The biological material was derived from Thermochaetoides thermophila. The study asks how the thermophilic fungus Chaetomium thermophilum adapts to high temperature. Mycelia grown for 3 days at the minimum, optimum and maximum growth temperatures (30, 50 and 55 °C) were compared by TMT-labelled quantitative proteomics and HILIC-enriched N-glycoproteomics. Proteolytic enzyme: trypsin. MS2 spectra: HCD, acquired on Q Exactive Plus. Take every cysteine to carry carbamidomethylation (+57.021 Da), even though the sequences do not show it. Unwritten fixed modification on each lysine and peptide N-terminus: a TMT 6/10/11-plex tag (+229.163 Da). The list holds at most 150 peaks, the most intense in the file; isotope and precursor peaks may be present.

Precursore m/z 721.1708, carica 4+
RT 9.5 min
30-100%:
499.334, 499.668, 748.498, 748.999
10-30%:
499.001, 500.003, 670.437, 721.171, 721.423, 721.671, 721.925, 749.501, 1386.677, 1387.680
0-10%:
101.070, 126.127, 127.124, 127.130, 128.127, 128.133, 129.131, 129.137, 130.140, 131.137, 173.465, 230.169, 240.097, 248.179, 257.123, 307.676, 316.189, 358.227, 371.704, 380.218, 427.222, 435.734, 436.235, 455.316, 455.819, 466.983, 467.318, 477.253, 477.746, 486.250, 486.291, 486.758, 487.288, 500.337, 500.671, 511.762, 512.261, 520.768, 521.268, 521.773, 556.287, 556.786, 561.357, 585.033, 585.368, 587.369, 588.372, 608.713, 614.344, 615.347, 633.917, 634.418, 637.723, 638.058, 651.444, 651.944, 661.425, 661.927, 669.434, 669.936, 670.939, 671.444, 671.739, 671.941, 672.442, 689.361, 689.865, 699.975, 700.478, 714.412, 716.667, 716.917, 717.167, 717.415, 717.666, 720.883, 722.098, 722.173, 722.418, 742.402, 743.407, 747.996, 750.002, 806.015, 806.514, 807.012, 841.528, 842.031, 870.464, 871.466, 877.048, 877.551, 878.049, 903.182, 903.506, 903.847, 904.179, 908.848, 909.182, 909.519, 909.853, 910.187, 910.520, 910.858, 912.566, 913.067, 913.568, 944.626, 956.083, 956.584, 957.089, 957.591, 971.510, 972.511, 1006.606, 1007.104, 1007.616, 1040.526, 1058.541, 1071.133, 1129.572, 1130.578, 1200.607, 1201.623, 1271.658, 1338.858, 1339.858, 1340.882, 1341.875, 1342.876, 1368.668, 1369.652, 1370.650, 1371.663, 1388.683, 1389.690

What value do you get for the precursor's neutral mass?
2880.654 Da; that is (m/z − 1.00728) times 4.

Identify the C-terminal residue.
Lysine (K).

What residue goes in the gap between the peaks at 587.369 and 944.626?
Gap: 357.257 | Match: lysine (K) with a TMT 6/10/11-plex tag | Residue mass: 357.258

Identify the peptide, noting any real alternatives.
QQQQQTSAAADPPKKPNK
Probability correct: 99%

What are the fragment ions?
imm(Q) 101.070
tag reporter 126.127
tag reporter 127.124
tag reporter 127.130
tag reporter 128.127
tag reporter 128.133
tag reporter 129.131
tag reporter 129.137
tag reporter 130.140
tag reporter 131.137
cleaved tag 230.169
internal QQ 257.123
b1 358.227
internal PK 455.316
y6+++ 466.983
y6+++ M+1 467.318
y7+++ 499.334
y7+++ M+1 499.668
y7+++ M+2 500.003
y7+++ M+3 500.337
y9+++ 561.357
y10+++ 585.033
y10+++ M+1 585.368
y3 587.369
y3 M+1 588.372
y11+++ 608.713
b3 614.344
b3 M+1 615.347
y12+++ 637.723
y12+++ M+1 638.058
y5++ 651.444
y5++ M+1 651.944
y6++ 699.975
y6++ M+1 700.478
a4 714.412
parent-H2O++++ 716.667
parent-NH3++++ 716.917
parent-NH3++++ M+1 717.167
parent-NH3++++ M+2 717.415
parent-NH3++++ M+3 717.666
parent++++ 721.171
parent++++ M+1 721.423
parent++++ M+2 721.671
parent++++ M+3 721.925
b4 742.402
b4 M+1 743.407
y7++ 748.498
y7++ M+1 748.999
y7++ M+2 749.501
y7++ M+3 750.002
y8++ 806.015
y8++ M+1 806.514
y8++ M+2 807.012
y9++ 841.528
y9++ M+1 842.031
b5 870.464
b5 M+1 871.466
y10++ 877.048
y10++ M+1 877.551
y10++ M+2 878.049
y11++ 912.566
y11++ M+1 913.067
y11++ M+2 913.568
y4 944.626
y12++ 956.083
y12++ M+1 956.584
y12++ M+2 957.089
y12++ M+3 957.591
b6 971.510
b6 M+1 972.511
y13++ 1006.606
y13++ M+1 1007.104
b7-H2O 1040.526
b7 1058.541
b8 1129.572
b8 M+1 1130.578
b9 1200.607
b10 1271.658
b11-H2O 1368.668
b11-NH3 1369.652
b11-NH3 M+1 1370.650
b11-NH3 M+2 1371.663
b11 1386.677
b11 M+1 1387.680
b11 M+2 1388.683
b11 M+3 1389.690

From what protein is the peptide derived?
Uncharacterized protein (CTHT_0000880, G0RYX1, Chaetomium thermophilum), residues 804 to 821.

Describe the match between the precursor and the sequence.
The error is -1.8 ppm relative to the theoretical m/z of 721.1721.

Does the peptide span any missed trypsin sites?
1, after K14.

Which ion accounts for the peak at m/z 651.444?
The peak at m/z 651.444 belongs to y5++, i.e. the last 5 residues (KKPNK), charge 2+.